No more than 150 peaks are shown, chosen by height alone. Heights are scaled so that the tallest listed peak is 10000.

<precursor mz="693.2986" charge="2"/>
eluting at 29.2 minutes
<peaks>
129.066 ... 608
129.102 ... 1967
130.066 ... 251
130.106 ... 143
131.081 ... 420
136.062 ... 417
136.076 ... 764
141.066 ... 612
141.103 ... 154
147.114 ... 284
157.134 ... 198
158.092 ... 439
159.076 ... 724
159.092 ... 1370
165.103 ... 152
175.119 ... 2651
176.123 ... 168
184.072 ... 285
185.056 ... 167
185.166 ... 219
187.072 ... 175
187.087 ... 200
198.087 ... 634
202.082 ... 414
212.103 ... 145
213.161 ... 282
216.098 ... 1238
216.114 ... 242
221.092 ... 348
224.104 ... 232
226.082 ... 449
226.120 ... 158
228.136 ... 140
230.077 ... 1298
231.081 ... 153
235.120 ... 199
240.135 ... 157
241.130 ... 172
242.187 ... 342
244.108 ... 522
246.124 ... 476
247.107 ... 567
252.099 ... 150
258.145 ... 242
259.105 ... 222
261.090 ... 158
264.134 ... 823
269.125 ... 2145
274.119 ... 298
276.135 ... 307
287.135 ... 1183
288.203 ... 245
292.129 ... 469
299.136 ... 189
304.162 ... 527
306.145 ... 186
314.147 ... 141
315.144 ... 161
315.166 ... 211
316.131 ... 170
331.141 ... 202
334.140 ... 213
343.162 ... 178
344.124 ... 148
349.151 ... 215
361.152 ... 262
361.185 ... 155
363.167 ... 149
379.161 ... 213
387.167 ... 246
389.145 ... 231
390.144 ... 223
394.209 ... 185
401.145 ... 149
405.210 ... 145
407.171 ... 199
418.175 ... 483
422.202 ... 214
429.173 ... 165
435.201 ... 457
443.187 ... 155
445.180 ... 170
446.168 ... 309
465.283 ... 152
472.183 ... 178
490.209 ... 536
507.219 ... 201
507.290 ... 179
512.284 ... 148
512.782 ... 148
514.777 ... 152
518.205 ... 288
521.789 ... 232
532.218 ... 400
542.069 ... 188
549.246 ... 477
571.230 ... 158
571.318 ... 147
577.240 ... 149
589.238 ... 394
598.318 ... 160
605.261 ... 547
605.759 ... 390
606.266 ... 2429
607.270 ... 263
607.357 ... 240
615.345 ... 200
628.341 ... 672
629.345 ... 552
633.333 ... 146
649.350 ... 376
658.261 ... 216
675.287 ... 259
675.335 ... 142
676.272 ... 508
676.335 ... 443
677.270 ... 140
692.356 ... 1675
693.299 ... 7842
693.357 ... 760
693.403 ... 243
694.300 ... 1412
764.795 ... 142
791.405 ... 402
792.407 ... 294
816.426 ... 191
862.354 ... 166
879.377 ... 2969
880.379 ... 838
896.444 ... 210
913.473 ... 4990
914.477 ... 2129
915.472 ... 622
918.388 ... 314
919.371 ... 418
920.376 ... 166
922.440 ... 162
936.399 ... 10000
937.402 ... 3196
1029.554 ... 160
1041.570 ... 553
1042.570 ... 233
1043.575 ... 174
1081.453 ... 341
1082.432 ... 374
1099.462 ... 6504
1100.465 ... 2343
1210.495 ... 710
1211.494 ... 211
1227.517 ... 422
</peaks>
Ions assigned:
175.119  y1
304.162  y2
435.201  y3
549.246  y4
606.266  y5
879.377  y7
936.399  y8
1099.462  y9
1227.517  y10
159.076  b2
287.135  b3
507.219  b5
1082.432  b10
158.092  y1-NH3
418.175  y3-NH3
532.218  y4-NH3
589.238  y5-NH3
862.354  y7-NH3
918.388  y8-H2O
919.371  y8-NH3
1081.453  y9-H2O
1210.495  y10-NH3
605.261  y10-H2O²⁺
141.066  b2-H2O
269.125  b3-H2O
675.287  b6-H2O
676.272  b6-NH3
131.081  a2
693.299  p²⁺
198.087  int SQ-H2O
216.098  int SQ
216.114  int GW-CO
221.092  int YG
244.108  int GW
246.124  int WS-CO
259.105  int SGN
261.090  int ME
264.134  int QY-CO
274.119  int WS
292.129  int QY
331.141  int GWS
349.151  int QYG
361.152  int SQY-H2O
379.161  int SQY
390.144  int SGNM
407.171  int YGW
445.180  int WSGN
136.076  imm. Y
159.092  imm. W
176.123  y1 iso1
605.759  y10-H2O²⁺ iso1
607.270  y5 iso1
677.270  b6-NH3 iso1
880.379  y7 iso1
920.376  y8-NH3 iso1
937.402  y8 iso1
1100.465  y9 iso1
1211.494  y10-NH3 iso1
Proposed sequence: ASQYGWSGNMER, almost certain, 99%
Modified residues: none
Bonds covered: 9 of 11
Measured neutral mass: 1384.583 Da
Order not fixed by the main ion series: A1-S2, W6-S7

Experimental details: Taxonomy: Homo sapiens. Sample details: clinical group: histologically normal; time: adult; material: monocytes; extract: basic reversed-phase peptide fractionation; method: basic reversed-phase fractionation, LTQ Orbitrap Elite; fraction: 20. Fragmentation type: HCD.